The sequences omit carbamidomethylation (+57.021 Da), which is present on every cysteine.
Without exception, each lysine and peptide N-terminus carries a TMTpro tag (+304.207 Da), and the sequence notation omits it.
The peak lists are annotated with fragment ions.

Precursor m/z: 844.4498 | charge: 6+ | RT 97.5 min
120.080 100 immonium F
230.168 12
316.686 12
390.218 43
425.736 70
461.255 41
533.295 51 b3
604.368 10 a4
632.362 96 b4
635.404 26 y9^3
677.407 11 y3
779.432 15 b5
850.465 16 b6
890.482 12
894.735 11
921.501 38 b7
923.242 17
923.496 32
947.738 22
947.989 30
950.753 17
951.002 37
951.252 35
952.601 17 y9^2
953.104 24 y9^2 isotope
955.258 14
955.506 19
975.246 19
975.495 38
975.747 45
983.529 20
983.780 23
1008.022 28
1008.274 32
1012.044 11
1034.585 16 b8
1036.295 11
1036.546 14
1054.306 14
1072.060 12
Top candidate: GGNVFAALIQDQS(ph)EEEEEEEKHPPKPAKPEK
Probability correct: 0.90
Mods: phosphorylation on S13 | Elemental formula: C190[13C]35H360N45[15N]10O72P | Theoretical neutral mass: 5060.6815 Da | Explained intensity: 38% | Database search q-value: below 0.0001 | From protein: ATP-binding cassette sub-family F member 1 (ABCF1, Q8NE71) | Species: Homo sapiens

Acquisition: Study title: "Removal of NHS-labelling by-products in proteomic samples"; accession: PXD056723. Species listed for the study: Homo sapiens and Bos taurus. Sample conditions: strain: Expi293; material: cell line tryptic peptides; treatment: pooled quench conditions; extract: phosphopeptide enriched (Zr IMAC); pooled channels: Tris, hydroxylamine, methylamine quench. The protease here was trypsin. Which instrument and fragmentation? Orbitrap Ascend and HCD.